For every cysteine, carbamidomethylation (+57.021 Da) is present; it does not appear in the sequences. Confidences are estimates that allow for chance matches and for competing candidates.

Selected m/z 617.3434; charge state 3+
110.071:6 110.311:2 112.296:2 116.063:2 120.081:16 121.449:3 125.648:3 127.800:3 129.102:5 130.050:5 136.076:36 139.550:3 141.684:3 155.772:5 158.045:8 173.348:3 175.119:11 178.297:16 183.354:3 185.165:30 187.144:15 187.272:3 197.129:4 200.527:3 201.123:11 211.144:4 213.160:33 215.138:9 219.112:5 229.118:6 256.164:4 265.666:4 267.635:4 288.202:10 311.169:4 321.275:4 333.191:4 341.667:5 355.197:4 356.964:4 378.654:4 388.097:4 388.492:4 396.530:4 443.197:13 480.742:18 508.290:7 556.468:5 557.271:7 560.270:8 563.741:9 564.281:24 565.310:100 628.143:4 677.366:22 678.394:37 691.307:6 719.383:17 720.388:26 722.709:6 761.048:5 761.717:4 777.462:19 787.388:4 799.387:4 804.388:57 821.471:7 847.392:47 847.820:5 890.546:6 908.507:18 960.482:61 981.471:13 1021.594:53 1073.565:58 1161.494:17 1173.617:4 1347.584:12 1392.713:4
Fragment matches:
mz,ion
136.076,Imm-Y
175.119,y1
288.202,y2
480.742,b8 2+
508.290,y4
565.310,y5
678.394,y6
777.462,y7
847.392,b7
890.546,y8
960.482,b8
1073.565,b9
Ranked matches:
  RYPTAEEILVLGGYLR	secure
PTMs: none; Theoretical neutral mass: 1849.0098 Da; Error: -0.8 ppm; Share of listed intensity explained: 40%; Bond coverage: 8 of 15; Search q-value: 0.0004; Protein's organism: Homo sapiens; Neutral mass: 1849.008 Da; Residues whose order the peaks leave open: R1-E7, G13-Y14

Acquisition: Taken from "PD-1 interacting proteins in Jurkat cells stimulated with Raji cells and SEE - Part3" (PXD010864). The sample originates from Homo sapiens. Affinity purification-mass spectrometry of Twin-Strep-tagged PD-1 expressed in Jurkat T cells to define the PD-1 interactome after contact with Raji B cells, with or without PD-L1 and the superantigen SEE. Cells were lysed before or 2 and 5 min after contact, with untagged PD-1 Jurkat cells as specificity controls, in three biological replicates. The runs here are peak lists from data-dependent runs used for spectral library building. Sample details: strain: Jurkat T cells with Raji B cells; material: cell lysate; extract: Strep-Tactin affinity purification of PD-1 complexes. Enzyme used for proteolysis: trypsin. Spectrometer: Orbitrap Fusion Lumos. These are deconvoluted peaks, so an ion of higher charge, the precursor included, can appear at its 1+ m/z.